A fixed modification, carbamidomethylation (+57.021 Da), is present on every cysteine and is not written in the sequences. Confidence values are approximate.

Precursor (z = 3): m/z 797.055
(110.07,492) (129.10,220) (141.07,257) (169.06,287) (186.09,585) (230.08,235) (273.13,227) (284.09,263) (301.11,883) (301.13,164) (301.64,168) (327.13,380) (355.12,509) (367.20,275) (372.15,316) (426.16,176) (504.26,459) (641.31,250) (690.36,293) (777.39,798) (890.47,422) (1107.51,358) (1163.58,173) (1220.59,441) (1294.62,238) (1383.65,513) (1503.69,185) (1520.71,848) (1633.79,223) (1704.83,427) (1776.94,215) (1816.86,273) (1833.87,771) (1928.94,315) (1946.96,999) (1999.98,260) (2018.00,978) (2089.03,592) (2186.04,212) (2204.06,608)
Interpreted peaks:
imm H 110.07
y1-H2O 129.10
b2-NH3 169.06
b2 186.09
int(ND) 230.08
int(HY-CO) 273.13
b3-NH3 284.09
b3 301.11
int(HY) 301.13
b4-NH3 355.12
y3 367.20
b4 372.15
b5-NH3 426.16
y4 504.26
y5 641.31
y9 1107.51
y10 1220.59
y11 1383.65
y12-NH3 1503.69
y12 1520.71
y13 1633.79
y14 1704.83
y15 1833.87
y16-H2O 1928.94
y16 1946.96
y17-H2O 1999.98
y17 2018.00
y18 2089.03
y19-H2O 2186.04
y19 2204.06
Assignment: ANDAALEALHYINTNHHHGYK (confidence 0.99)
Modified residues: none | Share of listed intensity explained: 80% | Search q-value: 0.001 | Precursor neutral mass: 2388.143 Da | Peptide ends: one end was not made by the enzyme

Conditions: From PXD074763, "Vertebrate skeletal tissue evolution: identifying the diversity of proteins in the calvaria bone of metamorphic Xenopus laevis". The biological source of the sample is Xenopus laevis. Sample details: material: calvaria bone (frontoparietal); time: stage NF60 (metamorphic tadpole). Digestion: trypsin. MS used: Q Exactive HF-X. Charge deconvolution was applied to those fragments whose charge was readable.